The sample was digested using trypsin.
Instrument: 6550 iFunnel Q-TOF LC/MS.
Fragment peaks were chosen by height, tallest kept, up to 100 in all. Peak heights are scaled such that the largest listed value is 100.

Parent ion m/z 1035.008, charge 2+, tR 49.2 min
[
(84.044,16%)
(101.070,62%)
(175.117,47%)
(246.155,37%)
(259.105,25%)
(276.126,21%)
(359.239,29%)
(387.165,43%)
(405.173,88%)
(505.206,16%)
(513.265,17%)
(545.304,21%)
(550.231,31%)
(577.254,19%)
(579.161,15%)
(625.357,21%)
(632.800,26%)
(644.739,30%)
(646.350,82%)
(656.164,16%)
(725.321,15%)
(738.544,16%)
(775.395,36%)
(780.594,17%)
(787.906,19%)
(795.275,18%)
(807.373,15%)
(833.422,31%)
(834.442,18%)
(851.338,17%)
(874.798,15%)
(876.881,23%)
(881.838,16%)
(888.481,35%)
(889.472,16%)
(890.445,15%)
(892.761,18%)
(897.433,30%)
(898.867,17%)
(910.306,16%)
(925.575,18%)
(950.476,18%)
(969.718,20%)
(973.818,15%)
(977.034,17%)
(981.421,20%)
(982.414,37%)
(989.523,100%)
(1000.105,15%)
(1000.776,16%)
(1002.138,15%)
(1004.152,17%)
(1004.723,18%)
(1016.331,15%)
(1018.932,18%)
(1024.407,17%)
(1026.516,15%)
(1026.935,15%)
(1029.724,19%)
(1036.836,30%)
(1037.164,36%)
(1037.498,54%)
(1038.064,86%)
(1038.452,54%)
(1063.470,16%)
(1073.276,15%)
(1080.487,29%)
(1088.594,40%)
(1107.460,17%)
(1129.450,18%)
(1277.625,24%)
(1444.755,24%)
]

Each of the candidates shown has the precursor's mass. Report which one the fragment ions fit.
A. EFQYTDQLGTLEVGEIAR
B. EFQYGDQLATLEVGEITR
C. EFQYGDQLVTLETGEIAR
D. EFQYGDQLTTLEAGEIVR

C, that is, EFQYGDQLVTLETGEIAR.

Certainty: 0.99
Labelled peaks: 175.12: y1, 246.16: y2, 359.24: y3, 545.30: y5, 646.35: y6, 775.40: y7, 888.48: y8, 989.52: y9, 1088.59: y10, 1444.76: y13, 405.17: b3, 981.42: b8, 1080.49: b9, 259.11: b2-H2O, 387.17: b3-H2O, 550.23: b4-H2O, 1063.47: b9-NH3, 1277.63: b11-NH3, 1026.52: precursor-NH3^2+, 84.04: imm(E-H2O), 101.07: imm(Q)